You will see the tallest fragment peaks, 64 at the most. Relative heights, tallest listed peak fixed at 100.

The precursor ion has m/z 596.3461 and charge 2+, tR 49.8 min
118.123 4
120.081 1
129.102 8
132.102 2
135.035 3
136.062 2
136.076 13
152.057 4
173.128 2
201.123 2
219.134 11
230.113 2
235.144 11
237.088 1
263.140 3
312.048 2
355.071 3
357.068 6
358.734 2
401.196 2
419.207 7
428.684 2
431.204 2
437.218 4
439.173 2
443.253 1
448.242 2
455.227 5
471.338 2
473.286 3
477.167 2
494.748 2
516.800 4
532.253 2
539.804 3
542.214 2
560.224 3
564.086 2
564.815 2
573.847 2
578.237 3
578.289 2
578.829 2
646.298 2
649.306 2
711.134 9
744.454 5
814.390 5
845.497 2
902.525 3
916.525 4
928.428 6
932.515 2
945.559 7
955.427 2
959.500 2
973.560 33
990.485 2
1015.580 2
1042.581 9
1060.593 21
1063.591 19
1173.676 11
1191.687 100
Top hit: KFQRAITGASL
Posterior probability: 0.99
Modifications: none; Formula: C53H90N16O15; Theoretical neutral mass: 1190.6772 Da; Error: +0.4 ppm; Backbone bonds with an ion: 7 of 10; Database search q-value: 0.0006; Protein match: Large ribosomal subunit protein eL24 (RPL24, P83731); Position in protein: 77-87
Peak identities:
| m/z | ion |
|---|---|
| 120.081 | F immonium |
| 132.102 | y1+ |
| 201.123 | y2-H2O+ |
| 219.134 | y2+ |
| 230.113 | int TGA |
| 443.253 | b8-NH3++ |
| 448.242 | y5+ |
| 744.454 | b6+ |
| 845.497 | b7+ |
| 902.525 | b8+ |
| 916.525 | y9+ |
| 945.559 | a9+ |
| 973.560 | b9+ |
| 1042.581 | b10-H2O+ |
| 1060.593 | b10+ |
| 1063.591 | y10+ |
| 1191.687 | precursor+ |

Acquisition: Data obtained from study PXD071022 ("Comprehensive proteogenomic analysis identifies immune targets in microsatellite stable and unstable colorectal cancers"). Sample species: Homo sapiens. Conditions of this sample: material: primary tumor tissue (sigmoid colon); clinical group: colon adenocarcinoma; extract: HLA class I peptides (W6/32 immunoprecipitation). Digestion enzyme: none used. Run on Orbitrap Ascend.